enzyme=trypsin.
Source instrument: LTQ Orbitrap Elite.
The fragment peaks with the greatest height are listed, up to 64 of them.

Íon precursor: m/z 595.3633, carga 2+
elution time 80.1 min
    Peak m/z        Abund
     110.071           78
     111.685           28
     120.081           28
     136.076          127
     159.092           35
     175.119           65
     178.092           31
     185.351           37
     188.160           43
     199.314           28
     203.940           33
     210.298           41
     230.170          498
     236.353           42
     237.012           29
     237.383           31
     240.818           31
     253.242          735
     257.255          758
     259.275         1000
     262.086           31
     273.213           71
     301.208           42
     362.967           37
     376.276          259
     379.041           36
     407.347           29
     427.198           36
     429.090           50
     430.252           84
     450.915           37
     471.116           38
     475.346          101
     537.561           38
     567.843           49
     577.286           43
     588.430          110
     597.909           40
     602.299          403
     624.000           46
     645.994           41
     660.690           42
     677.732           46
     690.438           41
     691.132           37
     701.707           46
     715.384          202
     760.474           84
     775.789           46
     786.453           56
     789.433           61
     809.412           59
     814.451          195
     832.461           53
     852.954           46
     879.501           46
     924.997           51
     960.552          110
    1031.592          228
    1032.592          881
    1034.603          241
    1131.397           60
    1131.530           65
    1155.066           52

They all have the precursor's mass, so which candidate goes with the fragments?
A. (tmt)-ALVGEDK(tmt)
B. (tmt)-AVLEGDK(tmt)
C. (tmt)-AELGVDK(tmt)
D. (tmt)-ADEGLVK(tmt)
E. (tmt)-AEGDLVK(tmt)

E fits best. Matches (b and y ions) = 3 for A, 3 for B, 5 for C, 7 for D and 9 for E.

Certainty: 0.90
Annotated peaks: intact tag = 230.170 | a1 = 273.213 | b1 = 301.208 | y1 = 376.276 | b2 = 430.252 | y2 = 475.346 | y3 = 588.430 | b4 = 602.299 | b5 = 715.384 | y5 = 760.474 | a6 = 786.453 | b6 = 814.451